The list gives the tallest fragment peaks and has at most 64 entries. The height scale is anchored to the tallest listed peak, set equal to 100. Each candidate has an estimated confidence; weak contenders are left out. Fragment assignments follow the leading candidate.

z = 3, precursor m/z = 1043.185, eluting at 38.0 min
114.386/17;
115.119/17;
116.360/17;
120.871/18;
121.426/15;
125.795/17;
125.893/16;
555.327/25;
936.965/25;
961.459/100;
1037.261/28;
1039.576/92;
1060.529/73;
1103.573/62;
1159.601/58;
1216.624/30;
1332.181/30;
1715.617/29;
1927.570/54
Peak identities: y7 1103.573 | b6 961.459 | b7 +V 1060.529 | b8 +V 1159.601 | b9 +G 1216.624 | y7-CH4SO 1039.576
Interpretation: (tmtpro)-SYGGYEVVGGSSDSYLVPGM(ox)TYSK(tmtpro)
Confidence: 35%
Close rivals: (tmtpro)-SYGGYEVVGGSSDSYLVP(ox)GMTYSK(tmtpro) 25%
Observed mass: 3126.533 Da

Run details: Species: Homo sapiens. Conditions of this sample: strain: HAP1; material: cells; genotype: MTHFD1 K56R; extract: BFP pulldown. Enzyme used for proteolysis: trypsin. Which instrument and fragmentation? Orbitrap Fusion Lumos and HCD.